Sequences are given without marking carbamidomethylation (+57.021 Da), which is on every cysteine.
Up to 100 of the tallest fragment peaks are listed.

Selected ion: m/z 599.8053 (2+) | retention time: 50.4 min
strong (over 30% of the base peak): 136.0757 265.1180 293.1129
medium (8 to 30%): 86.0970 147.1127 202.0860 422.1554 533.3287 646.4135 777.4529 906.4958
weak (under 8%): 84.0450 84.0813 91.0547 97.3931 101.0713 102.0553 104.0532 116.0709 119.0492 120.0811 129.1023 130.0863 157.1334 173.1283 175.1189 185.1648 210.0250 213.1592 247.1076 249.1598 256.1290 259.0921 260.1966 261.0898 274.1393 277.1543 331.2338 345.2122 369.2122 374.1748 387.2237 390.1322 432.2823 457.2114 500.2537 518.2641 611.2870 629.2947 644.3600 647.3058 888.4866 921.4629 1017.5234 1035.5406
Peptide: YEEMITTAIK, probability 0.99
Modifications: none
Monoisotopic mass: 1197.5951 Da
Bonds covered: 9 of 9
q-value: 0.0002
Source protein: H15 domain-containing protein (PLOB_00010198, A0ABN8QVG7)
Protein positions: 25-34
Species: Porites lobata
Measured neutral mass: 1197.596 Da
Residues whose order the peaks leave open: none
Interpreted peaks:
- imm(E-H2O), 84.0450
- imm(K-NH3), 84.0813
- imm(L/I), 86.0970
- imm(E), 102.0553
- imm(M), 104.0532
- y1-H2O, 129.1023
- y1-NH3, 130.0863
- imm(Y), 136.0757
- y1, 147.1127
- int(TTA-H2O), 256.1290
- int(EE), 259.0921
- y2, 260.1966
- int(EM), 261.0898
- a2, 265.1180
- int(TTA), 274.1393
- b2, 293.1129
- y3, 331.2338
- int(EMI), 374.1748
- int(ITTA), 387.2237
- int(EEM), 390.1322
- b3, 422.1554
- y4, 432.2823
- y5, 533.3287
- y6, 646.4135
- y7, 777.4529
- y8-H2O, 888.4866
- y8, 906.4958
- y9-H2O, 1017.5234
- y9, 1035.5406

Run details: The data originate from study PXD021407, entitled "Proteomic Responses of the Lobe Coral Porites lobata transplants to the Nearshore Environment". The sample under study is from Porites lobata. The sample: material: coral fragment; extract: host S9 post-mitochondrial protein fraction, tryptic digest. The proteins had been digested by trypsin. The peptide ions were fragmented by HCD; the mass spectrometer was Q Exactive.